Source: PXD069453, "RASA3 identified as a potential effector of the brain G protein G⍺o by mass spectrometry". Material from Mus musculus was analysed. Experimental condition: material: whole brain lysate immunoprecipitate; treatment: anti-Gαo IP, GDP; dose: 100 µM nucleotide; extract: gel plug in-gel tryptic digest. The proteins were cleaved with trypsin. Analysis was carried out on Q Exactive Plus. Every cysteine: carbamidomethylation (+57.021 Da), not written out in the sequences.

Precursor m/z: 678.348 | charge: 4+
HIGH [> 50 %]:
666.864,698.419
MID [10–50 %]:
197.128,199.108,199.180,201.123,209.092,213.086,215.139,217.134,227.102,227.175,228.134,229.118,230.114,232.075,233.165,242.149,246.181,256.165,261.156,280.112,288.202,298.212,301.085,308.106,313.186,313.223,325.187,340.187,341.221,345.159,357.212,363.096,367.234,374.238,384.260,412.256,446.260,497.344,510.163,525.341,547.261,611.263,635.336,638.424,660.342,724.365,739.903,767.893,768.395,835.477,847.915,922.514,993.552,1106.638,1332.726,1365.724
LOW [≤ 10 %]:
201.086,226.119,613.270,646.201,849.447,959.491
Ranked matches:
1. ALGVALLACFCSDPELASHPQVLNK	99%
PTMs: only the fixed ones
Chemical formula: C119H192N32O36S2
Bond coverage: 15 of 24
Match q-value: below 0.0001
Protein match: Neurochondrin (Ncdn, Q9Z0E0)
Organism: Mus musculus
Ion assignments:
y2	261.156
y3	374.238
y6	698.419
y7	835.477
y8	922.514
y9	993.552
y10	1106.638
y12	1332.726
y12²⁺	666.864
y14²⁺	767.893
y15²⁺	847.915
b3	242.149
b4	341.221
b5	412.256
b6	525.341
b7	638.424
y3-NH3	357.212
a4	313.223
a5	384.260
a6	497.344
int(GVA)	228.134
int(ALL)	298.212
int(PQV)	325.187
int(PEL)	340.187
int(LAC)	345.159
int(CSD)	363.096
int(FCSD)	510.163
y14²⁺ iso1	768.395